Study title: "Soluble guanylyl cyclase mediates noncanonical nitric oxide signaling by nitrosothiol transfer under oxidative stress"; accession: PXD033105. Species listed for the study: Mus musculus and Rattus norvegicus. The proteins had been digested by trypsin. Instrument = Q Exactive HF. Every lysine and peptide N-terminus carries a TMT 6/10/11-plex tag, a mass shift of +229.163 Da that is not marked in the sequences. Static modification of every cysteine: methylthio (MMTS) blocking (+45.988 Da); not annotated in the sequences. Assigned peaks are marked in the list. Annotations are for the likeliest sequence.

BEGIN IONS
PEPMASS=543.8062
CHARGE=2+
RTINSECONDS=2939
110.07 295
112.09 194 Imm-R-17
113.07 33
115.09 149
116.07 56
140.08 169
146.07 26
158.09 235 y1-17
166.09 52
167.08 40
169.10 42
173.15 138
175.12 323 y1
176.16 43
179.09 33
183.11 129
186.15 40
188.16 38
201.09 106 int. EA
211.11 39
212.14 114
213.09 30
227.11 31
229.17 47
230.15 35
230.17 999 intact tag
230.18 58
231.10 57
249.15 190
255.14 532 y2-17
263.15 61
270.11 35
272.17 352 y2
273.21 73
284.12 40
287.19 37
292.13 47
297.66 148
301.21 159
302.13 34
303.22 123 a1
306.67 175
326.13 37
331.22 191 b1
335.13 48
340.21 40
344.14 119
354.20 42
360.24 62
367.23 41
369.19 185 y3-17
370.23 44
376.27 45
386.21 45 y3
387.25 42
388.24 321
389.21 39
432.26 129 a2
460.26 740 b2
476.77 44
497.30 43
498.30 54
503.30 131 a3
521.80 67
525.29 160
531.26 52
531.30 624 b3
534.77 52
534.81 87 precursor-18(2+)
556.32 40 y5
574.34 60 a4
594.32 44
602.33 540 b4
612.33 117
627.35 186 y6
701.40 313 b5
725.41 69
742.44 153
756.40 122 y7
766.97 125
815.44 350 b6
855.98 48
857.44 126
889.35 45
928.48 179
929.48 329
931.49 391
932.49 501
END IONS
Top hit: TEAAVNPR - very high, 99%
Modified residues: only the fixed ones | Precursor mass error: -4.9 ppm | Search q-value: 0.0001 | Source protein: Coiled-coil domain-containing protein 8 (Ccdc8, P62521)